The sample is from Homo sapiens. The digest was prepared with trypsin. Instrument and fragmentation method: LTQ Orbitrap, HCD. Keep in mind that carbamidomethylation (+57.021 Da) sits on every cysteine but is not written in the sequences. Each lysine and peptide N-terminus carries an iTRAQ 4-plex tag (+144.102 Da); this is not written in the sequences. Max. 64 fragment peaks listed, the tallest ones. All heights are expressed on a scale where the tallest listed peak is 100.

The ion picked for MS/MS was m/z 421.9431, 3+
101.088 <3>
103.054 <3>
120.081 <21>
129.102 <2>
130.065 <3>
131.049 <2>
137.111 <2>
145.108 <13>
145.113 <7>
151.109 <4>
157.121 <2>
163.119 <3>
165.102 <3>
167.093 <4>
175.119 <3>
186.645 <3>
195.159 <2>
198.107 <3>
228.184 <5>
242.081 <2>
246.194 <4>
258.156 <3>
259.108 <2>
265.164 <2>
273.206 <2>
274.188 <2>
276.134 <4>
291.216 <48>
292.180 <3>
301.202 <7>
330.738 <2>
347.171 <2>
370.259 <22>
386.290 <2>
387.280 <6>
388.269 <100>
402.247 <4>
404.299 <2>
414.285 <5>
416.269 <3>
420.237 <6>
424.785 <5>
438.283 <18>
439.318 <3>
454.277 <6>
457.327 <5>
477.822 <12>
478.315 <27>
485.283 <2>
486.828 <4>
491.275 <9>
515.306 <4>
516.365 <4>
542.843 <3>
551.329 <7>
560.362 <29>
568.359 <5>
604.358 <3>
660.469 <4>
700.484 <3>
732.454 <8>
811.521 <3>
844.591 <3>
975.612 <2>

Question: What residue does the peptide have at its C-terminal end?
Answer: K (lysine).

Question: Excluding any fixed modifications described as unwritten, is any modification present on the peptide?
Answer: No, none to report.

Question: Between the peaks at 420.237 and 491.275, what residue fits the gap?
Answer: For a gap of 71.038, the match is alanine (A), with residue mass 71.037.

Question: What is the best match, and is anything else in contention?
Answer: FQALKPK
Probability: 0.99

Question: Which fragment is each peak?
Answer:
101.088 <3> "unknown"
103.054 <3> "unknown"
120.081 <21> "Imm-F"
129.102 <2> "unknown"
130.065 <3> "unknown"
131.049 <2> "unknown"
137.111 <2> "unknown"
145.108 <13> "unknown"
145.113 <7> "unknown"
151.109 <4> "unknown"
157.121 <2> "unknown"
163.119 <3> "unknown"
165.102 <3> "unknown"
167.093 <4> "unknown"
175.119 <3> "unknown"
186.645 <3> "unknown"
195.159 <2> "unknown"
198.107 <3> "unknown"
228.184 <5> "unknown"
242.081 <2> "unknown"
246.194 <4> "unknown"
258.156 <3> "unknown"
259.108 <2> "unknown"
265.164 <2> "unknown"
273.206 <2> "y(1)-18"
274.188 <2> "y(1)-17"
276.134 <4> "unknown"
291.216 <48> "y(1)"
292.180 <3> "b(1)"
301.202 <7> "unknown"
330.738 <2> "y(3)^2+"
347.171 <2> "unknown"
370.259 <22> "y(2)-18"
386.290 <2> "internal LK"
387.280 <6> "y(4)^2+"
388.269 <100> "y(2)"
402.247 <4> "unknown"
404.299 <2> "unknown"
414.285 <5> "y(5)-17^2+"
416.269 <3> "parent-17^3+"
420.237 <6> "b(2)"
424.785 <5> "unknown"
438.283 <18> "unknown"
439.318 <3> "unknown"
454.277 <6> "unknown"
457.327 <5> "internal ALK"
477.822 <12> "unknown"
478.315 <27> "y(6)-17^2+"
485.283 <2> "unknown"
486.828 <4> "y(6)^2+"
491.275 <9> "b(3)"
515.306 <4> "unknown"
516.365 <4> "unknown"
542.843 <3> "unknown"
551.329 <7> "unknown"
560.362 <29> "unknown"
568.359 <5> "unknown"
604.358 <3> "b(4)"
660.469 <4> "y(3)"
700.484 <3> "unknown"
732.454 <8> "unknown"
811.521 <3> "unknown"
844.591 <3> "y(5)"
975.612 <2> "unknown"